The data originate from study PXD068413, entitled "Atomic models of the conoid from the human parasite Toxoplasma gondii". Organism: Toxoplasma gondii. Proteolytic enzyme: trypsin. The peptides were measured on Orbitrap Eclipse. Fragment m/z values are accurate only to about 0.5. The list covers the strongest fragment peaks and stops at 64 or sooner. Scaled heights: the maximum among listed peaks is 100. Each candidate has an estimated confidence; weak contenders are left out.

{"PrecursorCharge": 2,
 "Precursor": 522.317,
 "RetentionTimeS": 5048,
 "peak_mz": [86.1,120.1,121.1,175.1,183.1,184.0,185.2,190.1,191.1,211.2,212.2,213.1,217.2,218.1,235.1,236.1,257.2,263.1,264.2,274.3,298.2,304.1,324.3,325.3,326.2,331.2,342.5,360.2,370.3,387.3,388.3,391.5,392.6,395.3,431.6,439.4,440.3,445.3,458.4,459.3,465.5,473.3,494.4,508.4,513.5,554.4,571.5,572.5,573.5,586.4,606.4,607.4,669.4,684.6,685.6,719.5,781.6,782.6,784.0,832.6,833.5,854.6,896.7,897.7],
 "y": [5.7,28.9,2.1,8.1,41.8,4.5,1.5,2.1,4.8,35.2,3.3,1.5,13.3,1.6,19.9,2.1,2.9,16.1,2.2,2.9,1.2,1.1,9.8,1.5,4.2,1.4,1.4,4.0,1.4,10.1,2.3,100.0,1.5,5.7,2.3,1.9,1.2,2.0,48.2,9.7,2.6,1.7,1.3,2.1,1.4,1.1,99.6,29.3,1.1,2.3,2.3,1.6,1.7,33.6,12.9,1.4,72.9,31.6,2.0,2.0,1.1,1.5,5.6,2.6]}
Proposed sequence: FDPLLAIVR, 0.99
Molecular formula: C50H82N12O12 | Bonds covered: 8 of 8 | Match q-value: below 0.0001 | Protein: Apicomplexan specific coiled coil protein (TGME49_269330, A0A125YPX2) | Location: 25-33 | Species: Toxoplasma gondii | Residues the ladder does not order: none
Marked peaks:
y_7^2	391.5
y_5	571.5
y_7	781.6
y_4	458.4
y_6	684.6
y_7 13C	782.6
y_5 13C	572.5
a_2	235.1
b_2	263.1
y_6 13C	685.6
y_3	387.3
y_4 13C	459.3
y_1	175.1
immonium L/I	86.1
y_8	896.7
b_3	360.2
y_2-17	257.2
y_2	274.3
y_8 13C	897.7
y_3 13C	388.3
b_5	586.4
b_4	473.3